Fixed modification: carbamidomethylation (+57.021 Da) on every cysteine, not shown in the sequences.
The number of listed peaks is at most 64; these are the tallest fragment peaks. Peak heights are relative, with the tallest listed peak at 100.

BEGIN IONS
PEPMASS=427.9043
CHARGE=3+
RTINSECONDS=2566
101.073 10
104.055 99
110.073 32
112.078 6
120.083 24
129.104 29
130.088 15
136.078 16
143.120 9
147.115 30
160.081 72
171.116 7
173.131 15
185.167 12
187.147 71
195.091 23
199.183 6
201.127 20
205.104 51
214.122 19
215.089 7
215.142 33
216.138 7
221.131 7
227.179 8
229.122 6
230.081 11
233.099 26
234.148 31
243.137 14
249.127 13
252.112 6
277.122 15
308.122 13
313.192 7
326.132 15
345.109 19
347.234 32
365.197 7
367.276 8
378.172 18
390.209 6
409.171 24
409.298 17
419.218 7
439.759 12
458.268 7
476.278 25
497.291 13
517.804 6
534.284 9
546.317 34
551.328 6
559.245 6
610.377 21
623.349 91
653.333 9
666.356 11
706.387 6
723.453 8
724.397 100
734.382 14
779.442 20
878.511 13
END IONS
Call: TLDNDILNHVK (0.90)
Modified residues: none
Chemical formula: C55H92N16O19
Calculated monoisotopic mass: 1280.6725 Da
Source protein: Cell shape-determining protein MreB (mbl, A0A1D2JY36)
Residues: 180-190
Organism: Brochothrix thermosphacta
Cleavage: one end was not made by the enzyme
Residues whose order the peaks leave open: T1-L2, D3-D5, N8-V10
Ion assignments: 110.07: imm H | 129.10: y1-H2O+ | 130.09: y1-NH3+ | 147.12: y1+ | 187.15: a2+ | 215.14: b2+ | 497.29: y4+ | 534.28: y9++ | 559.25: b5+ | 610.38: y5+

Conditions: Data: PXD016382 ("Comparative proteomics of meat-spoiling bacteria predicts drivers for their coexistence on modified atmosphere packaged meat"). Enzyme used for proteolysis: trypsin. MS/MS on Q Exactive HF-X, fragmentation by HCD.